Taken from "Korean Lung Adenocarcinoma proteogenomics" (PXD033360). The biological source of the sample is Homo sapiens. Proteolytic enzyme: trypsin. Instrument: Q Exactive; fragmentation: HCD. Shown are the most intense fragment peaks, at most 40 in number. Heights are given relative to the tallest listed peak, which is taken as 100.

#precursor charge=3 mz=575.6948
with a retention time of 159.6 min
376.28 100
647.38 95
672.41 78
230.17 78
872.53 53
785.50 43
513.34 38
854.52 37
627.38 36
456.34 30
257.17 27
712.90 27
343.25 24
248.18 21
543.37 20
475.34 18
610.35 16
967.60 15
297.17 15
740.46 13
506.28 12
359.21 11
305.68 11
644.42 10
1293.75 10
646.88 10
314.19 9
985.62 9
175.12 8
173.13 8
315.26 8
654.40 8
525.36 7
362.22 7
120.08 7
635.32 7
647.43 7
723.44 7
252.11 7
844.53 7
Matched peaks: 376.28 -> y1 +K[TMT6plex], 513.34 -> y2 +H, 257.17 -> y2^2+, 627.38 -> y3 +N, 314.19 -> y3^2+, 740.46 -> y4 +L, 343.25 -> b1 +[TMT6plex]-L, 456.34 -> b2 +I, 543.37 -> b3 +S, 672.41 -> b4 +E, 785.50 -> b5 +L, 872.53 -> b6 +S, 985.62 -> b7 +L, 610.35 -> y3-17, 305.68 -> y3-17^2+, 723.44 -> y4-17, 362.22 -> y4-17^2+, 525.36 -> b3-18, 654.40 -> b4-18, 854.52 -> b6-18, 967.60 -> b7-18, 315.26 -> a1, 644.42 -> a4, 844.53 -> a6, 252.11 -> int NH, 230.17 -> cleaved tag
Potential peptides:
#1 [TMT6plex]-LISELSLLNHK[TMT6plex]: confident, 99%
Modified residues: a TMT 6/10/11-plex tag on the N-terminus and a TMT 6/10/11-plex tag on K11
Chemical formula: C73[13C]8H139N17[15N]2O21
Error: +1.4 ppm
Matched intensity: 73%
Backbone bonds with an ion: 10 of 10
Protein match: Phosphatidylinositol 4-kinase beta (PI4KB, Q9UBF8)
Location: 352-362
Residues whose order the peaks leave open: none